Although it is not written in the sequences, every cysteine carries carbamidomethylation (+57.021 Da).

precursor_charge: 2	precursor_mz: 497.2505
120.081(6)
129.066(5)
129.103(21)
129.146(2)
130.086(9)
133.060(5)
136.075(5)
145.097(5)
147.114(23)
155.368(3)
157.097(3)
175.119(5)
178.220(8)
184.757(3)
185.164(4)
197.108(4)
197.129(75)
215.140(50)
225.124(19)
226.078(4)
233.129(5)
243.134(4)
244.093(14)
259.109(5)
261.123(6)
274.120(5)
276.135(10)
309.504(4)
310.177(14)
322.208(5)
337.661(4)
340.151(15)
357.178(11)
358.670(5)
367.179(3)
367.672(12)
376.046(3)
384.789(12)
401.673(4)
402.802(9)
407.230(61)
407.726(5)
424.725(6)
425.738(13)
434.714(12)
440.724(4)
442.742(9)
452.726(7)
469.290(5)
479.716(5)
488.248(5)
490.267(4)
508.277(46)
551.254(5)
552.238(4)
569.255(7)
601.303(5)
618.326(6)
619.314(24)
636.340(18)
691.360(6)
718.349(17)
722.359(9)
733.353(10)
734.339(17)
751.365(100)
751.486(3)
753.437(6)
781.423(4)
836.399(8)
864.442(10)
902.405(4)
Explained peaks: 751.365 is y(6), 407.230 is y(3), 215.140 is a(2), 508.277 is y(4), 619.314 is y(5)-NH3, 147.114 is y(1), 129.103 is y(1)-H2O, 225.124 is b(2)-H2O, 636.340 is y(5), 734.339 is y(6)-NH3, 340.151 is b(3)-H2O, 244.093 is int(DQ), 310.177 is y(2), 367.672 is y(6)-NH3(2+), 357.178 is int(IDQ), 733.353 is y(6)-H2O, 864.442 is y(7), 130.086 is y(1)-NH3, 569.255 is b(5)-H2O, 261.123 is int(PY), 618.326 is y(5)-H2O, 233.129 is int(PY-CO), 136.075 is Y immonium, 488.248 is precursor-H2O(2+), 243.134 is b(2), 490.267 is y(4)-H2O, 367.179 is y(6)-H2O(2+)
Assignment: EIDQTPYK
Confidence: almost certain
Chemical formula: C44H68N10O16
Theoretical neutral mass: 992.4815 Da
Precursor error: +5.0 ppm
Share of listed intensity explained: 61%
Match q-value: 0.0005
Observed mass: 992.486 Da
Order taken from the database: none

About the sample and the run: Enzyme used for proteolysis: trypsin. Which instrument and fragmentation? Orbitrap Fusion Lumos and HCD.